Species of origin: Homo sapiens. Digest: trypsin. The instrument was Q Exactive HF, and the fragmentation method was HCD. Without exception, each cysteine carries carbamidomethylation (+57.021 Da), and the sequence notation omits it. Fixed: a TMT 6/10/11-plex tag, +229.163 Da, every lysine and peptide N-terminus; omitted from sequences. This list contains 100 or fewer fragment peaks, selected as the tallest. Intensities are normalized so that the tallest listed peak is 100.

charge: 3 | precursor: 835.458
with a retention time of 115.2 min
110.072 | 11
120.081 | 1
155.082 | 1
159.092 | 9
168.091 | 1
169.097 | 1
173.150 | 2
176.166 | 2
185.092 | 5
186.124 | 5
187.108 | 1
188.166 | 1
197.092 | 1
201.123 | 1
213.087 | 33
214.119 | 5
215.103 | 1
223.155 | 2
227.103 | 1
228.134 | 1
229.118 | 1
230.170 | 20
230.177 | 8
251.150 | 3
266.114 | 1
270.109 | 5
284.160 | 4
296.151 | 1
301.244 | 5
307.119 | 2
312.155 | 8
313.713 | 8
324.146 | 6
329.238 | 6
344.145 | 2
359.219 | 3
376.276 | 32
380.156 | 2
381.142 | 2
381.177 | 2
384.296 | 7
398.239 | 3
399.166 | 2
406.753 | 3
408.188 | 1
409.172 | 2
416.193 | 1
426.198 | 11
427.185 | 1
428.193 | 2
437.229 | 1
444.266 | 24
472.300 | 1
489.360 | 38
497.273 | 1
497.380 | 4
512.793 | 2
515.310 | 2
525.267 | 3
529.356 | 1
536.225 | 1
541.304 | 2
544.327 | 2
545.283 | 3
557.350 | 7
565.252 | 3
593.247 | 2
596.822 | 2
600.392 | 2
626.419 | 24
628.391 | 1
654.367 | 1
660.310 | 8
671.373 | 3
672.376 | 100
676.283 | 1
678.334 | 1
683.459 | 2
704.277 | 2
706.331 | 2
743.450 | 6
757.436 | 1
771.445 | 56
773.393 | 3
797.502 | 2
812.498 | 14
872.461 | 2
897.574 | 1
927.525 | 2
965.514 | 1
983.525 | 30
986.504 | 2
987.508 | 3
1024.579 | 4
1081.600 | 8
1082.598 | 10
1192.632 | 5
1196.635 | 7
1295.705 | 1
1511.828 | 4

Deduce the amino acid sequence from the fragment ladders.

Converting the precursor at m/z 835.458 (3+) to neutral mass gives 2503.352 Da.

y-ion ladder, read starting at the C-terminus, from H2O plus a proton (19.018):
y1 376.276: +357.258 = K(+229.16)
y2 489.360: +113.084 = L/I
y3 626.419: +137.059 = H
y4 812.498: +186.079 = W
y5 927.525: +115.027 = D
y6 1024.579: +97.054 = P
y7 1081.600: +57.021 = G
MH+ minus the last y ion: 1422.76 = residues not identified by this step

Reading from the N-terminal end, the b series starts at a proton (1.007):
b1 329.238: +328.231 = V with the terminal +229.16
b2 444.266: +115.028 = D
b3 557.350: +113.084 = L/I
b4 672.376: +115.026 = D
b5 771.445: +99.069 = V
b7 983.525: +212.080 = possibly D + P (order not shown)
b8 1082.598: +99.073 = V
b9 1196.635: +114.037 = N
b10 1295.705: +99.070 = V

From b 1295.705, y 1081.600 and the neutral mass: 128.06 = Q

Together the steps give VDLDV(212.080 Da)VNVQGPDWHLK, with each open stretch written as its mass. I and L are not distinguished.

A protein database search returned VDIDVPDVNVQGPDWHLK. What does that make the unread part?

212.080 = PD (calculated 212.080)
The whole peptide comes to 2503.348 Da, against 2503.352 measured.

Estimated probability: 99%
Peaks accounted for:
| m/z | ion |
|---|---|
| 672.376 | b4 |
| 771.445 | b5 |
| 489.360 | y2 |
| 213.087 | internal PD |
| 376.276 | y1 |
| 983.525 | b7 |
| 626.419 | y3 |
| 444.266 | b2 |
| 230.170 | whole tag |
| 812.498 | y4 |
| 426.198 | internal PDVN |
| 110.072 | imm H |
| 1082.598 | b8 |
| 159.092 | imm W |
| 1081.600 | y7 |
| 313.713 | y3^2 |
| 312.155 | internal DVP |
| 557.350 | b3 |
| 1196.635 | b9 |
| 329.238 | b1 |
| 743.450 | a5 |
| 324.146 | internal WH |
| 270.109 | internal GPD |
| 185.092 | internal PD-CO |
| 1192.632 | y8-NH3 |
| 214.119 | internal VN |
| 186.124 | internal VN-CO |
| 301.244 | a1 |
| 1024.579 | y6 |
| 525.267 | internal PDVNV |
| 406.753 | y4^2 |
| 251.150 | internal HL |
| 398.239 | y4-NH3^2 |
| 223.155 | internal HL-CO |
| 512.793 | y6^2 |
| 344.145 | internal DID |
| 399.166 | internal PDW |
| 927.525 | y5 |
| 596.822 | y8-NH3^2 |
| 541.304 | y7^2 |
| 529.356 | a3 |
| 187.108 | internal DV-CO |
| 536.225 | internal PDWH |
| 654.367 | b4-H2O |
| 296.151 | internal WH-CO |
| 965.514 | b7-H2O |
| 155.082 | internal GP |
| 427.185 | internal DVPD |
| 1295.705 | b10 |
| 437.229 | internal WHL |
| 229.118 | internal DI |
| 228.134 | internal VQ |
| 215.103 | internal DV |
| 201.123 | internal DI-CO |